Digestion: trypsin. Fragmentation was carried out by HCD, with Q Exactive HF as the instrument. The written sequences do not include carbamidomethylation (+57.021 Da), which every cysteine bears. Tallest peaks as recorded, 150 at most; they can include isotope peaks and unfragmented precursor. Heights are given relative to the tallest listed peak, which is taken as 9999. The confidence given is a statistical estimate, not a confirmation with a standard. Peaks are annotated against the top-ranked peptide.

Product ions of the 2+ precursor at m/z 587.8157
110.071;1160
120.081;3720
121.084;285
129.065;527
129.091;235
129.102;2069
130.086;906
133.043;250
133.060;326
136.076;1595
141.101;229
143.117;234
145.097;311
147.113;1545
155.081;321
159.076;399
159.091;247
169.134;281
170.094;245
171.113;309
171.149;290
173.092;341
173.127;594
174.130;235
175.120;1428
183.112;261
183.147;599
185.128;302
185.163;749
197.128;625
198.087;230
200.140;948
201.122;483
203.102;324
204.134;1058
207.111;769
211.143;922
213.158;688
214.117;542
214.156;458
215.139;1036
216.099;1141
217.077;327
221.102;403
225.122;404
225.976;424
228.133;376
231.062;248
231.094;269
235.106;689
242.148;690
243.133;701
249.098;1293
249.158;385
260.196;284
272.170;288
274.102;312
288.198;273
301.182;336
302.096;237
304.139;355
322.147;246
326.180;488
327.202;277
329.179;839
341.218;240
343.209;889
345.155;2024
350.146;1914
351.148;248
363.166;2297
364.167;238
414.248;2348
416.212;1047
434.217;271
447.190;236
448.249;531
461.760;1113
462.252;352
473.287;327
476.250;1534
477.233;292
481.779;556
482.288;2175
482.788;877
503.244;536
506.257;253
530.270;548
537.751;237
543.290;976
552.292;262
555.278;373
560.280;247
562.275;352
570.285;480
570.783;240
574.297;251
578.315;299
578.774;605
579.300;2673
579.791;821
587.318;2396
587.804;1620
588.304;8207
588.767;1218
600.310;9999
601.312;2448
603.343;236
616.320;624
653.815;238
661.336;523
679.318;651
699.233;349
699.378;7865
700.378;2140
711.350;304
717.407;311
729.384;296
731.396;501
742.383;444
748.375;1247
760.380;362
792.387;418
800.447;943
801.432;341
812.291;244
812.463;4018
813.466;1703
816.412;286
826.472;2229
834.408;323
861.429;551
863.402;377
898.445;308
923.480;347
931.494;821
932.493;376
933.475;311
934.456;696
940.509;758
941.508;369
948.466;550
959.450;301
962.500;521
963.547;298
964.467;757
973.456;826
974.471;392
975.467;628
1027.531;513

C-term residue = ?
Arginine, symbol R.

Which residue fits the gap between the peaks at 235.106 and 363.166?
For a gap of 128.060, the match is glutamine (Q), with residue mass 128.059.

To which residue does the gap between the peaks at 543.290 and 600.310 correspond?
The match is glycine (G): gap 57.020, residue mass 57.021.

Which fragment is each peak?
175.120  y1
343.209  y3
414.248  y4
543.290  y5
600.310  y6
699.378  y7
812.463  y8
235.106  b2
363.166  b3
476.250  b4
326.180  y3-NH3
461.760  y9-H2O++
462.252  y9-NH3++
345.155  b3-H2O
207.111  a2
579.300  parent-NH3++
185.163  int(LV-CO)
198.087  int(SQ-H2O)
213.158  int(LV)
214.156  int(QL-CO)
216.099  int(SQ)
242.148  int(QL)
341.218  int(QLV)
120.081  imm F
121.084  imm F iso1
364.167  b3 iso1
601.312  y6 iso1
700.378  y7 iso1
813.466  y8 iso1

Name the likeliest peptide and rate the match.
FSQLVGEAPAR
Probability: 0.99

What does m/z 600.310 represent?
m/z 600.310: y6, the last 6 residues (GEAPAR), charge 1+.

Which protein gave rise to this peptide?
RING-type E3 ubiquitin transferase (SMAX5B_020536, A0A2U9CQE3), residues 4423 to 4433.

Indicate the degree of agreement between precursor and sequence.
+2.2 ppm, based on a calculated m/z of 587.8144.